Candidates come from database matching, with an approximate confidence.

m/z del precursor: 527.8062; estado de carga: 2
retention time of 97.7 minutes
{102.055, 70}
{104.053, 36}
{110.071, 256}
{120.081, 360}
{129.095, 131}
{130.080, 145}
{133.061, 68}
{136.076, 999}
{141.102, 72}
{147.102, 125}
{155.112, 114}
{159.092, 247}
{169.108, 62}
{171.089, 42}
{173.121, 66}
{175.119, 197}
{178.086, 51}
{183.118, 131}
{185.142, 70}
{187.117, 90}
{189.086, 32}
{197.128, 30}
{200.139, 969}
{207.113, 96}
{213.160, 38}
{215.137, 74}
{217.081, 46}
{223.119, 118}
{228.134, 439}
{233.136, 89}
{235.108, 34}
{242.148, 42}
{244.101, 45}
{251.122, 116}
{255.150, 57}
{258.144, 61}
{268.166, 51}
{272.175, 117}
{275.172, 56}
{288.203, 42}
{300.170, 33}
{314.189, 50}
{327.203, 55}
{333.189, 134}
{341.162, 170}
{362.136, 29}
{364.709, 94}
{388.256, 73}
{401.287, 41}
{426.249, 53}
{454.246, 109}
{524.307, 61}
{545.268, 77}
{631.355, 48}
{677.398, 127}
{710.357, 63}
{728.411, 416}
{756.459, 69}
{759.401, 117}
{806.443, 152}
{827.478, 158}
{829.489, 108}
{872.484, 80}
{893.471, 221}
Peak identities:
a2+: 200.139
b2+: 228.134
y6+: 728.411
immonium W: 159.092
int(PGW): 341.162
y7+: 827.478
int(PGWL): 454.246
y6++: 364.709
y3+: 388.256
y2-NH3+: 258.144
y2+: 275.172
b3+: 327.203
y5+: 631.355
ID: NIVPGWLQK
Estimated confidence: confident
Modified residues: none
Monoisotopic mass: 1053.5971 Da
Precursor error: +0.7 ppm
Share of listed intensity explained: 34%
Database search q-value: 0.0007
Organism: Gallus gallus
Order taken from the database: N1-I2, G5-W6, Q8-K9

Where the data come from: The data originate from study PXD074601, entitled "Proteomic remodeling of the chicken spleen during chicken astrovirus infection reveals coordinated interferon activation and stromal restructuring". Source organism: Gallus gallus. Digestion enzyme: trypsin. The measurements were made on Q Exactive.